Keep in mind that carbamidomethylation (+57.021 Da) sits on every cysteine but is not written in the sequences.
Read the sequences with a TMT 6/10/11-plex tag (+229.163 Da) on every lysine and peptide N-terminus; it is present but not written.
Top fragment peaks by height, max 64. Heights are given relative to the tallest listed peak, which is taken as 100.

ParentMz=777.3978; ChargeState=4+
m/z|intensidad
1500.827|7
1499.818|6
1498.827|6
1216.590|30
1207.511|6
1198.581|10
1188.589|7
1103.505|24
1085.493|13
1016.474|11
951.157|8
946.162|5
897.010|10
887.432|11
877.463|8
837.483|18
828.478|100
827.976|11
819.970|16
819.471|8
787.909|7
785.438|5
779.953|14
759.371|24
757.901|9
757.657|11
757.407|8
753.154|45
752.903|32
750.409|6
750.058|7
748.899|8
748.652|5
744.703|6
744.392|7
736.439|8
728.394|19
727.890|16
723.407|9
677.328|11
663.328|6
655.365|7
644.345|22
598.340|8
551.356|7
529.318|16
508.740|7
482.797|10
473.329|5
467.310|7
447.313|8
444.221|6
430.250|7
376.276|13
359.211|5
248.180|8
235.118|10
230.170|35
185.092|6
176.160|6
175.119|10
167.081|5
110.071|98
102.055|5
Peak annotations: 376.276 (y1 +K) | 447.313 (y2 +A) | 467.310 (y4++ +KE) | 877.463 (y11++) | 359.211 (b1 +E) | 430.250 (b2 +A) | 529.318 (b3 +V) | 644.345 (b4 +D) | 759.371 (b5 +D) | 887.432 (b6 +Q) | 1016.474 (b7 +E) | 1103.505 (b8 +S) | 1216.590 (b9 +L) | 677.328 (b10++ +H) | 551.356 (y6-H3PO4++) | 655.365 (y7-H2O++) | 736.439 (y9-H3PO4++) | 779.953 (y10-H3PO4++) | 828.478 (y11-H3PO4++) | 897.010 (y12-H3PO4++) | 1085.493 (b8-H2O) | 1198.581 (b9-H2O) | 1188.589 (a9) | 752.903 (precursor-H3PO4++++) | 167.081 (int. PS-H2O) | 185.092 (int. PS) | 235.118 (int. HP) | 102.055 (immonium E) | 110.071 (immonium H) | 230.170 (intact tag) | 753.154 (precursor-H3PO4++++ isotope)
Best hit: EAVDDQESLHPSNQQVS(+79.97)KEAK
How sure: confident, 98%
Chemical formula: C120[13C]12H216N32[15N]3O48P
Theoretical neutral mass: 3105.5588 Da
Precursor mass error: +1.1 ppm
Matched intensity: 69%
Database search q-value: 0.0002
Protein's organism: Rattus norvegicus
Neutral mass: 3105.562 Da
Order taken from the database: P11-S17, K18-E19

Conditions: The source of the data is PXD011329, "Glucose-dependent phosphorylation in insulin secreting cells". The sample originates from Rattus norvegicus. Sample conditions: strain: INS-1E; material: cell lysate; medium: Krebs-Ringer bicarbonate HEPES buffer; extract: TiO2 phosphopeptide-enriched; multiplexed conditions: high glucose 16.7 mM and low glucose 2.5 mM at 5, 30 and 60 min. Cleaved with trypsin. The measurements were made on LTQ Orbitrap Elite.